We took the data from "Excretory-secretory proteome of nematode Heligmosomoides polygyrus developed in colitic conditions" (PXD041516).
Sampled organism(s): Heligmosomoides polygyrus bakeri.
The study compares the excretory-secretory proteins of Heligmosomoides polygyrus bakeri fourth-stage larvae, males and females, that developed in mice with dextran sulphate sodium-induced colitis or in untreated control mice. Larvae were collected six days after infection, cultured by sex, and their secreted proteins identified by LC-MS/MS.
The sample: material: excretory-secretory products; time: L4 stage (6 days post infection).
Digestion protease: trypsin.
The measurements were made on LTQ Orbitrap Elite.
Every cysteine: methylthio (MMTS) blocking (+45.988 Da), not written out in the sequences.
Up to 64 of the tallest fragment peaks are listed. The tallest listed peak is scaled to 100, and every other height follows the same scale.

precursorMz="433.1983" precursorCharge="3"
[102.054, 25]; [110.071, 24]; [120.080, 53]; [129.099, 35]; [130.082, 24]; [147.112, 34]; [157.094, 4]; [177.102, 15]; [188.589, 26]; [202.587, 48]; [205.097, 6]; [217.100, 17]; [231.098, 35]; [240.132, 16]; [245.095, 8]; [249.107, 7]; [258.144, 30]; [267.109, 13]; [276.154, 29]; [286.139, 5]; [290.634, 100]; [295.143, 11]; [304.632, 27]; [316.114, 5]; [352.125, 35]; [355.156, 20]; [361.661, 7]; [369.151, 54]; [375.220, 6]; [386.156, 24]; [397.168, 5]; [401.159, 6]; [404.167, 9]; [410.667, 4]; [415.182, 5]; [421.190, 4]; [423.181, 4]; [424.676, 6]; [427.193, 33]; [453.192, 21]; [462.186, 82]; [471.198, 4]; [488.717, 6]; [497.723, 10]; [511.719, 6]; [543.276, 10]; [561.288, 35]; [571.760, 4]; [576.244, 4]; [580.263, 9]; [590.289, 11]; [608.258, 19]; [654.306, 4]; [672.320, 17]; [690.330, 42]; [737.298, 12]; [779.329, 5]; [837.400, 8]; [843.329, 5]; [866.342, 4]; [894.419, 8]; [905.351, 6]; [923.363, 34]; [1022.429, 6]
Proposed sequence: HEHGFEEGVEK
Reliability: very strong, 99%
Other possibilities: none found
Elemental formula: C56H80N16O20
Calculated mass: 1296.5735 Da
Mass error: -0.3 ppm
Intensity explained: 66%
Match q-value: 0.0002
Protein match: F-BAR domain-containing protein (HPBE_LOCUS9834, A0A3P7ZEG5)
Location: 547-557
Cleavage: one end was not made by the enzyme
Explained peaks: imm(E) = 102.054, imm(H) = 110.071, imm(F) = 120.080, y1 = 147.112, int. GF-CO = 177.102, b3 2+ = 202.587, int. GF = 205.097, b4 2+ = 231.098, y2-H2O = 258.144, b2 = 267.109, y2 = 276.154, int. EGV = 286.139, b5 2+ = 304.632, int. EEG = 316.114, b6 2+ = 369.151, y3 = 375.220, b3-H2O = 386.156, b3 = 404.167, int. EEGV = 415.182, precursor-H2O 3+ = 427.193, b8 2+ = 462.186, int. EHGF = 471.198, b9 2+ = 511.719, y5-H2O = 543.276, y5 = 561.288, y10-H2O 2+ = 571.760, b10 2+ = 576.244, a5 = 580.263, b5 = 608.258, y6-H2O = 672.320, y6 = 690.330, b6 = 737.298, y7 = 837.400, b7 = 866.342, y8 = 894.419, b8-H2O = 905.351, b8 = 923.363, b9 = 1022.429